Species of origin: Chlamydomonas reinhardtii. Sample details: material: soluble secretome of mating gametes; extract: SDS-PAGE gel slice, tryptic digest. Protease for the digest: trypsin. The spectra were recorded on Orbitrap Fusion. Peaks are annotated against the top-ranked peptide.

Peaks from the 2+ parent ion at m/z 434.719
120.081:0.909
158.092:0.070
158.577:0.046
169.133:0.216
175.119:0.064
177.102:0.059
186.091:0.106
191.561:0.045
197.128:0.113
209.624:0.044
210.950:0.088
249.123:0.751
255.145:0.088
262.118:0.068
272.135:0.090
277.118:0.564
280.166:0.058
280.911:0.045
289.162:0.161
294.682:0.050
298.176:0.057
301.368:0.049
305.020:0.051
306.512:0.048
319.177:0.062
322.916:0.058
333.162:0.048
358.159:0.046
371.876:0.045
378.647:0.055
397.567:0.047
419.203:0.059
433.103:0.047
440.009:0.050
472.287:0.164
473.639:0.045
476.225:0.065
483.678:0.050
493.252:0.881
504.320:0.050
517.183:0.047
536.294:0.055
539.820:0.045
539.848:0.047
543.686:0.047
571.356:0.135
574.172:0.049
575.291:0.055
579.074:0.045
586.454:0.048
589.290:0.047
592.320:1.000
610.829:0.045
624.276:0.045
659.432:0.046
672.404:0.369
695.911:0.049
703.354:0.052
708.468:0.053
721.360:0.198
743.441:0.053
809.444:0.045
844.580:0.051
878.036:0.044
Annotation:
| m/z | ion |
|---|---|
| 175.119 | y1 |
| 289.162 | y3 |
| 493.252 | y5 |
| 592.320 | y6 |
| 721.360 | y7 |
| 277.118 | b2 |
| 158.092 | y1-17 |
| 272.135 | y3-17 |
| 419.203 | y4-17 |
| 476.225 | y5-17 |
| 575.291 | y6-17 |
| 703.354 | y7-18 |
| 249.123 | a2 |
| 262.118 | int(GFG) |
| 120.081 | immonium F |
Suggested sequence: FEVGFGGR [99%]
Monoisotopic mass: 867.4239 Da
Share of listed intensity explained: 60%
Backbone bonds with an ion: 5 of 7
Species: Chlamydomonas reinhardtii
Observed mass: 867.423 Da
Order taken from the database: G4-F5